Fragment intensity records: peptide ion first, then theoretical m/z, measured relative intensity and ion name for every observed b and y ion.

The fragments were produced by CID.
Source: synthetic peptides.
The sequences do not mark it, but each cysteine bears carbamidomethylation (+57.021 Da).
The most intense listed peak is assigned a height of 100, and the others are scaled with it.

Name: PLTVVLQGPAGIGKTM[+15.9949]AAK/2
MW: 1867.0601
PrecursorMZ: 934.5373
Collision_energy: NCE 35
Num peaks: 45
289.187 2 y3
312.192 5 b3
411.260 11 b4
436.222 2 y4
482.268 6 y10++
510.329 21 b5
530.795 1 y11++
537.270 8 y5
559.305 3 y12++
623.335 19 y13++
623.413 19 b6
665.365 5 y6
666.406 2 b14++
679.877 8 y14++
716.930 3 b15++
722.387 23 y7
729.411 6 y15++
751.471 27 b7
778.945 10 y16++
790.447 19 b16++
808.493 12 b8
825.966 7 b17++
829.469 13 y17++
835.471 9 y8
861.485 14 b18++
886.011 9 y18++
892.492 31 y9
905.545 19 b9
976.583 10 b10
1033.604 7 b11
1060.582 51 y11
1117.603 100 y12
1146.688 20 b12
1203.710 5 b13
1245.662 21 y13
1331.805 6 b14
1358.746 35 y14
1432.852 4 b15
1457.814 14 y15
1556.883 2 y16
1579.888 4 b16
1650.925 3 b17
1657.931 2 y17
1721.962 5 b18
1771.015 2 y18

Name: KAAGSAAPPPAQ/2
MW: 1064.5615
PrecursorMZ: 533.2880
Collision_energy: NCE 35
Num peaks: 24
200.139 1 b2
218.114 2 y2
271.176 1 b3
279.156 1 b7++
315.166 8 y3
328.198 1 b4
376.208 4 b9++
412.219 12 y4
415.230 5 b5
424.735 9 b10++
460.253 8 b11++
486.267 8 b6
509.272 100 y5
557.304 96 b7
580.309 6 y6
651.346 2 y7
654.357 10 b8
738.378 1 y8
751.410 10 b9
795.400 2 y9
848.462 1 b10
866.437 2 y10
919.500 36 b11
937.474 1 y11

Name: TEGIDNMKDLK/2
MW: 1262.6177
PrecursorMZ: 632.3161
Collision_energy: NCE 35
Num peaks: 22
231.098 8 b2
260.197 49 y2
288.119 8 b3
374.705 3 y6++
375.224 9 y3
401.203 1 b4
432.218 1 y7++
488.760 6 y8++
502.721 14 b9++
503.319 5 y4
516.230 16 b5
517.271 53 y9++
559.263 18 b10++
581.792 11 y10++
748.402 28 y6
761.313 2 b7
863.429 29 y7
889.408 6 b8
976.513 2 y8
1004.435 100 b9
1033.535 24 y9
1117.519 26 b10

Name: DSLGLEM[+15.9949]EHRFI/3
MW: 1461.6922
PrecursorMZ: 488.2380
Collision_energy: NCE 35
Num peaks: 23
203.066 6 b2
218.139 1 y3++
279.170 1 y2
286.669 1 y4++
316.150 3 b3
351.190 1 y5++
373.172 3 b4
435.271 2 y3
489.229 1 y7++
545.771 11 y8++
572.330 1 y4
574.282 100 y9++
592.772 1 b10++
615.298 1 b6
630.824 39 y10++
666.306 3 b11++
674.340 2 y11++
701.373 1 y5
762.334 1 b7
848.408 1 y6
891.376 1 b8
977.451 1 y7
1184.536 1 b10

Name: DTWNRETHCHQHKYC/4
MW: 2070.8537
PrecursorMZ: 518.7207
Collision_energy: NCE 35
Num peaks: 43
179.048 35 y1
203.093 1 y4+++
217.082 40 b2
235.607 1 y3++
245.780 1 y5+++
291.466 1 y6+++
304.136 21 y4++
337.156 4 b5++
342.112 31 y2
347.490 1 b8+++
368.166 17 y5++
390.496 43 y8+++
401.678 8 b6++
403.161 6 b3
446.520 13 b10+++
452.201 29 b7++
467.193 18 y10+++
470.207 45 y3
517.204 1 b4
520.731 2 b8++
585.240 99 y8++
600.746 15 b9++
607.266 87 y4
631.945 45 b14+++
635.764 62 y9++
669.276 100 b10++
673.305 5 b5
700.285 16 y10++
733.305 17 b11++
735.324 11 y5
778.336 1 y11++
802.348 60 b6
835.357 1 y12++
865.882 1 b13++
872.383 6 y6
903.396 8 b7
928.397 1 y13++
947.414 1 b14++
978.921 1 y14++
1032.414 2 y7
1040.454 2 b8
1200.485 2 b9
1337.544 1 b10

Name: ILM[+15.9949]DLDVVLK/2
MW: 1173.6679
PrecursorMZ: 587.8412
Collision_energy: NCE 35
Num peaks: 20
227.175 17 b2
260.197 6 y2
287.184 1 y5++
359.265 6 y3
374.211 11 b3
401.239 1 y7++
458.334 8 y4
474.757 34 y8++
489.238 7 b4
531.299 32 y9++
573.361 15 y5
602.322 4 b5
686.445 9 y6
717.349 4 b6
801.472 43 y7
816.417 6 b7
915.486 10 b8
948.507 100 y8
1028.570 9 b9
1061.591 5 y9

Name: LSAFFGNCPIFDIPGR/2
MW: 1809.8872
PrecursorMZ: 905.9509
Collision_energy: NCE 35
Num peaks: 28
272.160 1 b3
329.193 91 y3
419.229 4 b4
442.277 46 y4
557.304 40 y5
566.297 6 b5
623.306 4 y11++
623.319 4 b6
696.840 16 y12++
704.373 62 y6
737.362 8 b7
770.374 24 y13++
805.893 16 y14++
817.457 3 y7
897.392 44 b8
914.509 100 y8
994.445 1 b9
1074.540 25 y9
1107.529 26 b10
1188.583 13 y10
1245.604 53 y11
1254.598 21 b11
1369.625 30 b12
1392.673 25 y12
1482.709 94 b13
1539.741 1 y13
1579.761 2 b14
1636.783 2 b15

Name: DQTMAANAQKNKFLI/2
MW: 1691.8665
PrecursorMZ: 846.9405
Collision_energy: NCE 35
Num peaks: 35
244.093 3 b2
245.186 2 y2
345.140 7 b3
392.254 2 y3
476.181 4 b4
520.349 6 y4
530.248 8 b10++
538.317 2 y9++
547.218 8 b5
573.835 3 y10++
587.269 5 b11++
609.354 3 y11++
618.255 9 b6
634.392 7 y5
651.317 13 b12++
674.874 7 y12++
724.851 93 b13++
725.398 93 y13++
732.298 19 b7
762.487 12 y6
781.393 100 b14++
789.427 73 y14++
803.335 28 b8
890.546 6 y7
931.394 8 b9
961.583 7 y8
1059.489 6 b10
1075.626 13 y9
1146.663 13 y10
1173.532 8 b11
1217.700 17 y11
1301.627 15 b12
1348.741 3 y12
1448.695 3 b13
1449.788 3 y13

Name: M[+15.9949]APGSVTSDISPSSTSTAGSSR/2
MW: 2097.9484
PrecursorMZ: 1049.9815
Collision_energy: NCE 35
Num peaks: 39
316.133 1 b3
349.183 1 y3
406.204 4 y4
460.186 1 b5
477.242 2 y5
519.247 4 y11++
559.254 2 b6
562.763 1 y12++
578.289 3 y6
619.305 1 y13++
660.302 2 b7
665.321 8 y7
747.334 1 b8
766.369 5 y8
770.858 2 y16++
853.401 6 y9
862.361 7 b9
863.908 1 y18++
892.419 1 y19++
940.945 100 y20++
975.445 15 b10
1037.486 83 y11
1062.477 8 b11
1124.518 36 y12
1159.530 1 b12
1237.602 16 y13
1246.562 2 b13
1352.629 7 y14
1434.642 3 b15
1439.661 12 y15
1540.708 22 y16
1622.721 2 b17
1639.777 3 y17
1693.759 3 b18
1726.809 1 y18
1750.780 1 b19
1783.830 1 y19
1837.812 1 b20
1880.883 1 y20

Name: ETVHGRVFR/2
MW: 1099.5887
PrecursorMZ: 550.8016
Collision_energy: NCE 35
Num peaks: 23
175.119 28 y1
231.098 2 b2
234.116 1 b4++
262.627 3 b5++
289.182 1 y4++
317.693 1 y5++
322.187 8 y2
330.166 1 b3
386.222 18 y6++
390.212 1 b7++
421.256 23 y3
435.756 17 y7++
463.746 8 b8++
467.225 6 b4
486.280 100 y8++
524.246 22 b5
577.357 1 y4
634.378 12 y5
680.347 4 b6
771.437 20 y6
779.416 3 b7
870.506 1 y7
926.484 31 b8

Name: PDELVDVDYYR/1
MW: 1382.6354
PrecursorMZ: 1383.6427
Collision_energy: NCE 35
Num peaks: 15
455.214 2 b4
501.246 40 y3
554.282 2 b5
616.273 3 y4
669.309 5 b6
715.341 59 y5
768.377 1 b7
830.368 5 y6
883.404 2 b8
929.436 2 y7
1042.520 21 y8
1046.468 2 b9
1171.563 100 y9
1209.531 1 b10
1286.590 3 y10

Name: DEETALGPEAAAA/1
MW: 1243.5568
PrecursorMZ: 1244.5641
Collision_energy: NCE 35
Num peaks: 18
374.119 1 b3
432.209 1 y5
475.167 1 b4
529.262 13 y6
546.204 1 b5
586.283 26 y7
659.288 5 b6
699.367 18 y8
716.310 5 b7
770.404 7 y9
813.362 1 b8
871.452 5 y10
942.405 6 b9
1000.495 3 y11
1013.442 35 b10
1084.479 87 b11
1129.537 1 y12
1155.516 100 b12